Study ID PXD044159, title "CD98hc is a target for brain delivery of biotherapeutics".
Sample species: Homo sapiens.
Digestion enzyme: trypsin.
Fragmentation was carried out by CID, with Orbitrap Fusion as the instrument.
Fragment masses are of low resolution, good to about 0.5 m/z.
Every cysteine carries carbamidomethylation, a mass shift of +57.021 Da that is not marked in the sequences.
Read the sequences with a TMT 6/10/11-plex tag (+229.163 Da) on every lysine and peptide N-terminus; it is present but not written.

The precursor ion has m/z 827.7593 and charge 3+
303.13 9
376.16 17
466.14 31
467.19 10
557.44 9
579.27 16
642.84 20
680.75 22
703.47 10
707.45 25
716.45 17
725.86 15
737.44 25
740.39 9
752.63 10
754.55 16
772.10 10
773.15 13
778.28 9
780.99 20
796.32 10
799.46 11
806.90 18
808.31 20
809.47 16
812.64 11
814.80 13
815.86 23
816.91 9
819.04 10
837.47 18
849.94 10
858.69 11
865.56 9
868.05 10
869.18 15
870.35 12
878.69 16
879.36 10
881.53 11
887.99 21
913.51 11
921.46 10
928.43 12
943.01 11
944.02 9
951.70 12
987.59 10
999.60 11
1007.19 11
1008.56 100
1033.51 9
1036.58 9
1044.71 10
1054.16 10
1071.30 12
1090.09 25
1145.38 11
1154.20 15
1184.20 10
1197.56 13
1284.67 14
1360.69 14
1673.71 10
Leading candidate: QAQELEENLM[+15.9949]ELTQIYQR, fairly high, 90%
Modified residues: oxidation on M10; Calculated mass: 2480.2420 Da; Precursor mass error: +5.7 ppm; Cleavages seen: 12 of 17; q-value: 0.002; Observed mass: 2480.256 Da; Order taken from the database: Q1-Q3, E4-L5, E7-L9
Interpreted peaks:
303.13 → y2+
466.14 → y3+
467.19 → y3+ iso1
557.44 → b3+
579.27 → y4+
642.84 → b9++
707.45 → y5+ or b10-H2O++
716.45 → b10++
780.99 → b11++
799.46 → b5+
808.31 → y6+
837.47 → b12++
887.99 → b13++
921.46 → y7+
928.43 → b6+
943.01 → b14-H2O++
999.60 → b15-H2O++
1008.56 → b15++
1033.51 → y8-NH3+
1090.09 → b16++
1154.20 → b17++
1197.56 → y9+
1284.67 → b9+
1673.71 → b12+